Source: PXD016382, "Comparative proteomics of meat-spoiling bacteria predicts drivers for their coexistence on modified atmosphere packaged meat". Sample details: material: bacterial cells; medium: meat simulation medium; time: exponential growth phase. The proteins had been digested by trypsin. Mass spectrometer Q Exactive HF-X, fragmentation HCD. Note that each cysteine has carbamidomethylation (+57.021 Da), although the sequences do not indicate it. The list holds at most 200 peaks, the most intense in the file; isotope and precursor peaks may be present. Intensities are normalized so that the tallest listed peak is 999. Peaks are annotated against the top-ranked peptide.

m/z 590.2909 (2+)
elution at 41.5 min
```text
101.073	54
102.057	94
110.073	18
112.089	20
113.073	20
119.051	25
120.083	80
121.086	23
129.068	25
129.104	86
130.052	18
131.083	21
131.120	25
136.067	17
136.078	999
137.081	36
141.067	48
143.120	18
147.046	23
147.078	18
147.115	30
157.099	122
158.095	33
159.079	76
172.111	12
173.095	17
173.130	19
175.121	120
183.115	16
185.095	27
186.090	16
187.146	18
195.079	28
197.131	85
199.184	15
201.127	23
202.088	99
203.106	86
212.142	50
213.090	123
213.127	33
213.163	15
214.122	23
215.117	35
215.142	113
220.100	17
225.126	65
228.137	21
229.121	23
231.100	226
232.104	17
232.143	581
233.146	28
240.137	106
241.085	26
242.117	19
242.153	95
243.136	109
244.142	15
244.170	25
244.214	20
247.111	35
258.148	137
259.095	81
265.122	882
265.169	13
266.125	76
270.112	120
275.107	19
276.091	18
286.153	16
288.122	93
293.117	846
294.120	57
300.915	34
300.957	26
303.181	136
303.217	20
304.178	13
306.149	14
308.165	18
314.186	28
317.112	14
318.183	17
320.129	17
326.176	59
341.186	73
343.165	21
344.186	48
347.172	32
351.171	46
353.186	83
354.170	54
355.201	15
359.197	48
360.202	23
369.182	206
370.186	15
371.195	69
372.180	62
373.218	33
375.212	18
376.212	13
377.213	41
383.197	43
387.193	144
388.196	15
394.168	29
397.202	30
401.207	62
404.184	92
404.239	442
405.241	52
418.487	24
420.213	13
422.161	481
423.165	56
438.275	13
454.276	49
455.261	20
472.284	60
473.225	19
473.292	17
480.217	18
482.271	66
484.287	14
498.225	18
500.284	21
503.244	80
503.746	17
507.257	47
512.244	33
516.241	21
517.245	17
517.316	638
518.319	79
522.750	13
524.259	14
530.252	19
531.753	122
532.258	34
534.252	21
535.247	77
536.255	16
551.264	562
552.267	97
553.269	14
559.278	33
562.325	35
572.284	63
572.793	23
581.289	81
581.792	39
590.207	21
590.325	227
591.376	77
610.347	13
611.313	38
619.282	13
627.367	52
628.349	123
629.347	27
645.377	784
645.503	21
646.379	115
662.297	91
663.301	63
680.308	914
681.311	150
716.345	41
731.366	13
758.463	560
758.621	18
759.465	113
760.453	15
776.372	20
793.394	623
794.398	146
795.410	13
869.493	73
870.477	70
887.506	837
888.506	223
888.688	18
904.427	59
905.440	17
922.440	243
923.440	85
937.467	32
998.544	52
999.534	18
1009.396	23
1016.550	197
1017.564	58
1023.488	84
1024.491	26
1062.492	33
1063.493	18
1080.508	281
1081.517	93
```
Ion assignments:
102.06 imm(E)
112.09 imm(R-NH3)
120.08 imm(F)
129.10 a2
157.10 b2
158.10 y1-NH3
175.12 y1
215.12 y2-NH3
232.14 y2
233.15 y2+i
240.14 b3-H2O
258.15 b3
270.11 int GTE-H2O
288.12 int GTE
320.13 int FGD
326.18 int TEI-H2O
344.19 int TEI
347.17 y3
354.17 int EIE-H2O
359.20 a4
360.20 a4+i
369.18 b4-H2O
370.19 b4-H2O+i
372.18 int EIE
387.19 b4
388.20 b4+i
397.20 y7^2
401.21 int GTEI
482.27 b5-H2O
503.24 y9-H2O^2
503.75 y9-H2O^2+i
512.24 y9^2
531.75 y10-H2O^2
532.26 y10-H2O^2+i
551.26 y5
552.27 y5+i
553.27 y5+2i
581.29 parent-H2O^2
581.79 parent-H2O^2+i
611.31 b6-H2O
662.30 y6-H2O
663.30 y6-H2O+i
680.31 y6
681.31 y6+i
776.37 y7-NH3
793.39 y7
794.40 y7+i
904.43 y8-H2O
922.44 y8
923.44 y8+i
1023.49 y9
1024.49 y9+i
1062.49 y10-H2O
1063.49 y10-H2O+i
1080.51 y10
1081.52 y10+i
Candidates, best first:
* VGTEIEFGDGR (good)
Modifications: none
Error: +8.9 ppm
Share of listed intensity explained: 35%
Source protein: S-adenosylmethionine:tRNA ribosyltransferase-isomerase (queA, A0AAW9K4V4)
Protein positions: 105-115
Organism: Carnobacterium maltaromaticum
Precursor neutral mass: 1178.567 Da
Likely also present: YEELQITAGR (2+, m/z 590.31): b2 293.12, y3 303.18, b3 422.16, y5 517.32, b4 535.25, y6 645.38, y7 758.46, y8 887.51, y9 1016.55